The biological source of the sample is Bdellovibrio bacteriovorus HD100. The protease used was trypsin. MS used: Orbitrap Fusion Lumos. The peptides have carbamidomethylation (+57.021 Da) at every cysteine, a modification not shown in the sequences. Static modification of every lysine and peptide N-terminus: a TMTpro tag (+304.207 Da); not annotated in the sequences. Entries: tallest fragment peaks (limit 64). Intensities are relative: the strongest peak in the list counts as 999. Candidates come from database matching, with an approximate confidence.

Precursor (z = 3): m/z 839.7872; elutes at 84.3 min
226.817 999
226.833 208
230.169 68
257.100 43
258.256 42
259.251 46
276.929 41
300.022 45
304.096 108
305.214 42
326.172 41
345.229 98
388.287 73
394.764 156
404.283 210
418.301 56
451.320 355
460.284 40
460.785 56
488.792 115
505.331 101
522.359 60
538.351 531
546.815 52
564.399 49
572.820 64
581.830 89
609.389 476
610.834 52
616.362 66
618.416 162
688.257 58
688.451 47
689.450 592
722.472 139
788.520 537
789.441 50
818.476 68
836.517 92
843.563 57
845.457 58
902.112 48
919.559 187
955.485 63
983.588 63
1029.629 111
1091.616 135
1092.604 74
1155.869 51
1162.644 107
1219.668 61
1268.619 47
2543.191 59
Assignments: 451.320 = y1 +K; 538.351 = y2 +S; 609.389 = y3 +A; 722.472 = y4 +L; 836.517 = y5 +N; 983.588 = y6 +F; 404.283 = b1 +V; 505.331 = b2 +T; 618.416 = b3 +I; 689.450 = b4 +A; 788.520 = b5 +V; 919.559 = b6 +M; 1091.616 = b8 +GD; 1162.644 = b9 +A; 1219.668 = b10 +G; 304.096 = MGD internal; 305.214 = tag ion
Proposed peptides:
1) VTIAVMGDAGAEDFNLASK, confident
Elemental formula: C98[13C]14H183N23[15N]4O35S
Calculated monoisotopic mass: 2516.3442 Da
Precursor error: -1.7 ppm
Bonds covered: 15 of 18
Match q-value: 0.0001
From protein: Putative UVB-resistance protein (Bd2486, Q6MKB8)
Neutral mass: 2516.340 Da